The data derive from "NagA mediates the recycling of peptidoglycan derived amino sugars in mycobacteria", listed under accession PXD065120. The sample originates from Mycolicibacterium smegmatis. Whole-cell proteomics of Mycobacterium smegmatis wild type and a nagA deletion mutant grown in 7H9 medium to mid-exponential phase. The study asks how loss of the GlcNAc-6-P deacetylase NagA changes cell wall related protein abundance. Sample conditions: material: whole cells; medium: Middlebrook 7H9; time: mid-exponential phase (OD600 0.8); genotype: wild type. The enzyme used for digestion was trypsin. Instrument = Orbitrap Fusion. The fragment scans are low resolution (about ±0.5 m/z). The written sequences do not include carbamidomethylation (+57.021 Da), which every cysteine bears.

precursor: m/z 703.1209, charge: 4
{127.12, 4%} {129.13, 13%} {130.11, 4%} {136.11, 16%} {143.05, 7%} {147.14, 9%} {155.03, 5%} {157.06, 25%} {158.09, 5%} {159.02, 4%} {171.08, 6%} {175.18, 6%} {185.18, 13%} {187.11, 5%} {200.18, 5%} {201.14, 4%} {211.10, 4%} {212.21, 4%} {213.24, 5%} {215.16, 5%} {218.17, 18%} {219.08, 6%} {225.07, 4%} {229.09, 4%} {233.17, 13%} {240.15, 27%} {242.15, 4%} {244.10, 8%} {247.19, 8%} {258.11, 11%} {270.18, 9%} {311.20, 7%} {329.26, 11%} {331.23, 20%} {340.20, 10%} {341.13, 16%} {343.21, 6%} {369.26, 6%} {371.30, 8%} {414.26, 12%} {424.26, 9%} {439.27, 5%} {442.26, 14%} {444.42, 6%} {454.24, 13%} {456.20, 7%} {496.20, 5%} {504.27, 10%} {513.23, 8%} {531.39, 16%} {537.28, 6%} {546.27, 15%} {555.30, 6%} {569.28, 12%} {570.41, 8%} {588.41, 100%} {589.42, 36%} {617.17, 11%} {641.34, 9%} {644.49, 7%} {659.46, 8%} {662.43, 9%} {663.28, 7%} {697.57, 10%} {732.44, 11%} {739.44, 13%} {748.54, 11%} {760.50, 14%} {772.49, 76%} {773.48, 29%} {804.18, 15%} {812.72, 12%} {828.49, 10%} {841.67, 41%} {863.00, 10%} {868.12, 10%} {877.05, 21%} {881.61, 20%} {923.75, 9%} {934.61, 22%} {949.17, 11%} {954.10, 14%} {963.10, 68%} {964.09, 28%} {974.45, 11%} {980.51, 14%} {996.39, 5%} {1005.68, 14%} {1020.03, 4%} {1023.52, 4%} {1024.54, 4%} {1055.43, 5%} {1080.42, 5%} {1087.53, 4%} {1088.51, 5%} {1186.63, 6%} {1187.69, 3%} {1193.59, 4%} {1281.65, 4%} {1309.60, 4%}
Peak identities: {"147.14": "y1", "218.17": "y2", "331.23": "y3", "444.42": "y4", "531.39": "y5", "588.41": "y6", "772.49": "y8", "504.27": "b5", "617.17": "b6", "974.45": "b9", "1087.53": "b10", "1186.63": "b11", "662.43": "b12²⁺", "748.54": "b14²⁺", "841.67": "b16²⁺", "877.05": "b17²⁺", "934.61": "b18²⁺", "963.10": "b19²⁺", "129.13": "y1-H2O", "200.18": "y2-H2O", "739.44": "b14-H2O²⁺", "868.12": "b17-H2O²⁺", "954.10": "b19-H2O²⁺", "233.17": "a2", "136.11": "immonium Y", "589.42": "y6 iso1", "773.48": "y8 iso1", "1187.69": "b11 iso1"}
Best hit: YPGGELDLEIVHATEGADGIALGSLLAK (confidence 99%)
Theoretical neutral mass: 2808.4545 Da
Matched intensity: 50%
Bond coverage: 18 of 27
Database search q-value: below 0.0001
Stretches of unproven order: Y1-E5, D7-E9, A13-T14, E15-G16, A21-L22